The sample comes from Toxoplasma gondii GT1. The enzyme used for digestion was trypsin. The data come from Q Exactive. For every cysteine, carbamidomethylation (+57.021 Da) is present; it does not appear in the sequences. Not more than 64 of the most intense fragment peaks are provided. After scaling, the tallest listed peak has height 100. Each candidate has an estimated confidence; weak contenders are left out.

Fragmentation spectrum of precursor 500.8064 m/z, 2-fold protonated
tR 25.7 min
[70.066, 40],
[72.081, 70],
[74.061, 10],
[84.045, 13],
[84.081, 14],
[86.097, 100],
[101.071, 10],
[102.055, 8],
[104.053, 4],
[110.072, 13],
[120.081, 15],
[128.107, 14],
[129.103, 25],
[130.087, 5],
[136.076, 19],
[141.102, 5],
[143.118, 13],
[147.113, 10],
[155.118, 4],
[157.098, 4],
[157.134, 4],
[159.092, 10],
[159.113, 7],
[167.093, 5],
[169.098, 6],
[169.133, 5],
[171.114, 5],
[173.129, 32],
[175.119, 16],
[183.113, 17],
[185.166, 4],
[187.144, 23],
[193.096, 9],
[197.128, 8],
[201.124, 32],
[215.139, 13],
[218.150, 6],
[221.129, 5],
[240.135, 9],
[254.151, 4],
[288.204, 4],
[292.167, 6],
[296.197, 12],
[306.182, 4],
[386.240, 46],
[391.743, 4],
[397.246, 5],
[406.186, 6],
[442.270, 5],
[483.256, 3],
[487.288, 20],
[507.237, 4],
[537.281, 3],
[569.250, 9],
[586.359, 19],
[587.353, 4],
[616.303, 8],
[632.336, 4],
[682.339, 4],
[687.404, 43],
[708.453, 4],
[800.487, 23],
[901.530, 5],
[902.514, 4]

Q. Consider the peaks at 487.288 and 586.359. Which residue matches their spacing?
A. The gap comes to 99.071. The residue that fits is valine (V), residue mass 99.068.

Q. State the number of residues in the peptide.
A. 10 residues.

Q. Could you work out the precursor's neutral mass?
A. 999.598 Da, calculated as (m/z − 1.00728) × 2.

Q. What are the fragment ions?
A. y1 (147.113), y2 (218.150), y4 (386.240), y5 (487.288), y6 (586.359), y7 (687.404), y8 (800.487), y9 (901.530), b2 (201.124), y1-H2O (129.103), y1-NH3 (130.087), y8-H2O(2+) (391.743), y9-H2O(2+) (442.270), b2-H2O (183.113), b3-H2O (296.197), b4-H2O (397.246), a2 (173.129), PA-CO internal (141.102), PA internal (169.098), TL-CO internal (187.144), TL-H2O internal (197.128), TL internal (215.139), PAA internal (240.135), imm P (70.066), imm V (72.081), imm T (74.061), imm K-NH3 (84.081), imm L/I (86.097)

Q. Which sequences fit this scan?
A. VTLTVTPAAK [0.99]